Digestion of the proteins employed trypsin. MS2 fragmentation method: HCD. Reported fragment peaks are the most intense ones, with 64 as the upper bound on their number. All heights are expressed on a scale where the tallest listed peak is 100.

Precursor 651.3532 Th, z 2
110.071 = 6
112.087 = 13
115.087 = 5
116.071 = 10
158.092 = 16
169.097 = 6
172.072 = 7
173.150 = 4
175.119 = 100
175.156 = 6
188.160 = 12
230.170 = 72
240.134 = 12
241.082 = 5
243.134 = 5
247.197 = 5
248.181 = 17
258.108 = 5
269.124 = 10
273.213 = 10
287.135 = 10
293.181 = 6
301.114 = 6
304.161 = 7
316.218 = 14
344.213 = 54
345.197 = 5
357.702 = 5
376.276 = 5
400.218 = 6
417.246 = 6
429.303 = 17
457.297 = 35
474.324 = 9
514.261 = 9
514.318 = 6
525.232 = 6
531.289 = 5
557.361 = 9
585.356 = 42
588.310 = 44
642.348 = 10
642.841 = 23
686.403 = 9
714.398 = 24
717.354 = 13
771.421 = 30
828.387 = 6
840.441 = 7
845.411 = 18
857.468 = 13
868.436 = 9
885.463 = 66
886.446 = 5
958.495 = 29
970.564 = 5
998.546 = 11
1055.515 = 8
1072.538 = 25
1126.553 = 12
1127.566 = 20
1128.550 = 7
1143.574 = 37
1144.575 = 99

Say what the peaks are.
112.09: imm. R-NH3, 158.09: y1-NH3, 172.07: internal GN, 175.12: y1, 230.17: whole tag, 243.13: internal LE, 258.11: internal QE, 287.14: y2-NH3, 301.11: internal EGN, 304.16: y2, 316.22: a1, 344.21: b1, 400.22: y3-NH3, 417.25: y3, 429.30: a2, 457.30: b2, 514.26: y4-NH3, 531.29: y4, 557.36: a3, 585.36: b3, 588.31: y5, 642.35: precursor-H2O^2, 642.84: precursor-NH3^2, 686.40: a4, 714.40: b4, 717.35: y6, 771.42: b5, 828.39: y7-NH3, 845.41: y7, 857.47: a6, 868.44: b6-NH3, 885.46: b6, 958.50: y8, 998.55: b7

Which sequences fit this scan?
[TMT6plex]-NLQEGNLER (prob. 99%)